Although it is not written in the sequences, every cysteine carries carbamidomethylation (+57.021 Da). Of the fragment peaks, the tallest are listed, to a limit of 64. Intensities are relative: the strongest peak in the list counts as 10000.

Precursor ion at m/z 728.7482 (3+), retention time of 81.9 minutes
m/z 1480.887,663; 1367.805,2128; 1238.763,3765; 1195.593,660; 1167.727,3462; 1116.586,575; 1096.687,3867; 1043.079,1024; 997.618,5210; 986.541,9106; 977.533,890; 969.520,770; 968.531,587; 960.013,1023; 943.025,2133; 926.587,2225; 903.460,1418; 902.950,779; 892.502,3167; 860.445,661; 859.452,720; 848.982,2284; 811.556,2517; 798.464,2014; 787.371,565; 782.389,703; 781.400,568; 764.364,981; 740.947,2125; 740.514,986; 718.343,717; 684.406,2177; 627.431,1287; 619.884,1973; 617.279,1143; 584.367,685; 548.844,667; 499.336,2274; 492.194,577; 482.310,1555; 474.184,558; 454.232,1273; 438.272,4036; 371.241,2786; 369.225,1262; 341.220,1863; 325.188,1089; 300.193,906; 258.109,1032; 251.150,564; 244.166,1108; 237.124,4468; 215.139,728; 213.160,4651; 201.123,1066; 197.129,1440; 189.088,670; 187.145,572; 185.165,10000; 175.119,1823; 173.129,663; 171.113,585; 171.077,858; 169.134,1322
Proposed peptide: VLSTSTDLEAAVADALKKPVR, 99%
PTMs: none; Elemental formula: C95H166N26O32; Mass error: +3.0 ppm; Explained intensity: 74%; Bonds covered: 19 of 20; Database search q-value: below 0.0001; Protein match: CLIP-associating protein 1 (CLASP1, Q7Z460); Protein positions: 793-813; Protein's organism: Homo sapiens; Order not shown by the fragments: P19-V20
Peaks accounted for: {"175.119": "y1 +R", "371.241": "y3 +PV", "499.336": "y4 +K", "627.431": "y5 +K", "740.514": "y6 +L", "811.556": "y7 +A", "926.587": "y8 +D", "997.618": "y9 +A", "1096.687": "y10 +V", "548.844": "y10^2+", "1167.727": "y11 +A", "584.367": "y11^2+", "1238.763": "y12 +A", "619.884": "y12^2+", "1367.805": "y13 +E", "684.406": "y13^2+", "1480.887": "y14 +L", "740.947": "y14^2+", "798.464": "y15^2+ +D", "848.982": "y16^2+ +T", "892.502": "y17^2+ +S", "943.025": "y18^2+ +T", "986.541": "y19^2+ +S", "1043.079": "y20^2+ +L", "213.160": "b2 +VL", "300.193": "b3 +S", "482.310": "y4-17", "977.533": "y19-18^2+", "185.165": "a2", "169.134": "internal-PV-28", "171.077": "internal-ST-18", "171.113": "internal-AV", "173.129": "internal-LS-28", "189.088": "internal-ST", "197.129": "internal-PV", "201.123": "internal-LS", "258.109": "internal-ADA"}

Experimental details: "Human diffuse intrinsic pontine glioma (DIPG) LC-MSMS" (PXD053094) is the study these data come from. Species of origin: Homo sapiens. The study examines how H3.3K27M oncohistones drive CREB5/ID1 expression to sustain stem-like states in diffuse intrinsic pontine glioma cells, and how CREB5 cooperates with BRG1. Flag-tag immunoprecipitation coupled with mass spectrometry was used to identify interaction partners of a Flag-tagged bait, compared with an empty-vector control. Sample details: material: anti-Flag immunoprecipitate from whole-cell lysate; extract: Flag affinity pull-down, SDS-PAGE gel bands. The digesting enzyme was trypsin. The peptide ions were fragmented by HCD; the mass spectrometer was Q Exactive HF.